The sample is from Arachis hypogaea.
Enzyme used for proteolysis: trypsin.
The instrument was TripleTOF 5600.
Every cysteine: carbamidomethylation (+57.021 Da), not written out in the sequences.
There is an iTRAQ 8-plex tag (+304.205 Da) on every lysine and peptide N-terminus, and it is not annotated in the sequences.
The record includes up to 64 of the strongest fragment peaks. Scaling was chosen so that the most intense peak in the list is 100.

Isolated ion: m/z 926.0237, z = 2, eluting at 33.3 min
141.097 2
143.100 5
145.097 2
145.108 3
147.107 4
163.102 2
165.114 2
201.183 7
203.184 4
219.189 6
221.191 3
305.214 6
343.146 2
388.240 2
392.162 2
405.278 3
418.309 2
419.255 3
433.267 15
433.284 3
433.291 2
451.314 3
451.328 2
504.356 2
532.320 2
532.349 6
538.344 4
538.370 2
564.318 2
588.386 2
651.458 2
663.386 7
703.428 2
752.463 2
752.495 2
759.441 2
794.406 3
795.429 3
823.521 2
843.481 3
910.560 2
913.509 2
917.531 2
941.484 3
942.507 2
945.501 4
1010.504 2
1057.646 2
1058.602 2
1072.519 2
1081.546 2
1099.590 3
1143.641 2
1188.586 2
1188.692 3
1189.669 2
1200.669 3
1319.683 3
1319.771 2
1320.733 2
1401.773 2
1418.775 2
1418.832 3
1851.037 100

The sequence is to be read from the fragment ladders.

Converting the precursor at m/z 926.0237 (2+) to neutral mass gives 1850.033 Da.

y-ion series, C-terminus onward, starting at 19.018 (water plus a proton):
y1 451.314: +432.296 = K(+304.21)
y2 538.344: +87.030 = S
y4 752.495: +214.151 = perhaps L/I + T (order unknown)
y5 823.521: +71.026 = A
y6 910.560: +87.039 = S
y? 1418.775: +508.215 = a gap, left open
Spacing between the final y ion and MH+: 432.27 = Q with the terminal +304.21

Reading the b ions from the N-terminus, with a proton (1.007) as the start:
b1 433.267: +432.260 = Q with the terminal +304.21
b2 532.349: +99.082 = V
b3 663.386: +131.037 = M
b5 941.484: +278.098 = perhaps D + Y, or F + M (order unknown)

These singly charged ions give only part of the sequence: QVM<278.098>SA<214.151>SK.

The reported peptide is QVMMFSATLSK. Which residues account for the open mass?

278.098 Da is MF, whose residues add up to 278.109.
214.151 Da is TL, whose residues add up to 214.132.
Total: 1850.026 Da calculated, 1850.033 Da from the precursor.

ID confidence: 99%
Peaks accounted for: 305.214 -> intact tag | 405.278 -> a1 | 433.267 -> b1 | 451.314 -> y1 | 532.349 -> b2 | 538.344 -> y2 | 663.386 -> b3 | 752.495 -> y4 | 794.406 -> b4 | 823.521 -> y5 | 910.560 -> y6 | 941.484 -> b5 | 1010.504 -> b6-H2O | 1081.546 -> b7-H2O | 1319.683 -> y9 | 1418.775 -> y10 | 1851.037 -> precursor